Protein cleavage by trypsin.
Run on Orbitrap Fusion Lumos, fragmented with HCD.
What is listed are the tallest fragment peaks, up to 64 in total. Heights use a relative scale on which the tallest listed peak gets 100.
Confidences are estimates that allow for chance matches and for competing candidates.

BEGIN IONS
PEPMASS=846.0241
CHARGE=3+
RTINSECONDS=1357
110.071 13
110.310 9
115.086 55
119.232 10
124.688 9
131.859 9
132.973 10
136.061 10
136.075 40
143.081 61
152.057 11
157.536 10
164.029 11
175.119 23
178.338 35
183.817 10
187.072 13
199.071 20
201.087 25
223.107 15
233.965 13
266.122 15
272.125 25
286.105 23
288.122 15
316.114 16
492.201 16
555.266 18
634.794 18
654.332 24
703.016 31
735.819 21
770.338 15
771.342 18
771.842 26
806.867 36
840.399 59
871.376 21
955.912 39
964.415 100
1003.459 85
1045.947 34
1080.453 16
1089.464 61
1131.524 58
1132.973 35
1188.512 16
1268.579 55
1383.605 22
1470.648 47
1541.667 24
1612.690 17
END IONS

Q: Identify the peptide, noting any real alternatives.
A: AAESSYGEEAASDHQYGEVNHER
Conf.: 99%

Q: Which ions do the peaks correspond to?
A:
110.07,imm(H)
115.09,a2
136.08,imm(Y)
143.08,b2
175.12,y1
187.07,internal GE
201.09,internal AE
272.13,b3
288.12,internal AES
316.11,internal GEE
555.27,y4
634.79,y10^2
654.33,y5
735.82,y12^2
771.34,y13^2
771.84,y13^2 iso1
806.87,y14^2
840.40,y7
871.38,y15^2
955.91,y17-17^2
964.42,y17^2
1003.46,y8
1045.95,y18^2
1080.45,y19-18^2
1089.46,y19^2
1131.52,y9
1132.97,y20^2
1268.58,y10
1383.61,y11
1470.65,y12
1541.67,y13